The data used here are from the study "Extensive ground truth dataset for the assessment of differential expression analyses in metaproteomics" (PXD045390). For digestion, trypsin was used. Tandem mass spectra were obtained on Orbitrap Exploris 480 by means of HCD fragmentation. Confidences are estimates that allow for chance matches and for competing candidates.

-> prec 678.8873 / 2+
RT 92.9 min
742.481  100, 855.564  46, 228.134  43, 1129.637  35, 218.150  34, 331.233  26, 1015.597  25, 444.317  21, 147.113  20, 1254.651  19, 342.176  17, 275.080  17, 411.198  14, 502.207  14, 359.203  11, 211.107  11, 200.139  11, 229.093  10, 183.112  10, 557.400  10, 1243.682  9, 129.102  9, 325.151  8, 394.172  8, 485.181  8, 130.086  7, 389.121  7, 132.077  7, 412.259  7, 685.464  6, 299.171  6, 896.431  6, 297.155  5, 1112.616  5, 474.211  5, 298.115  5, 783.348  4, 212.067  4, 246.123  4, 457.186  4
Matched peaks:
mz,ion
147.113,y1
218.150,y2
331.233,y3
444.317,y4
557.400,y5
685.464,y6
742.481,y7
855.564,y8
1015.597,y9
1129.637,y10
1243.682,y11
228.134,b2
342.176,b3
502.207,b4
129.102,y1-H2O
130.086,y1-NH3
1112.616,y10-NH3
211.107,b2-NH3
325.151,b3-NH3
485.181,b4-NH3
783.348,b7-NH3
896.431,b8-NH3
200.139,a2
474.211,a4
229.093,NN internal
275.080,NC(cam) internal
299.171,IGQ internal
389.121,NNC(cam) internal
Proposed peptide: INNC(cam)IGQILLAK (almost certain, 99%)
Molecular formula: C59H105N17O17S; Calculated monoisotopic mass: 1355.7595 Da; Bonds covered: 11 of 11; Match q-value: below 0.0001; Observed mass: 1355.760 Da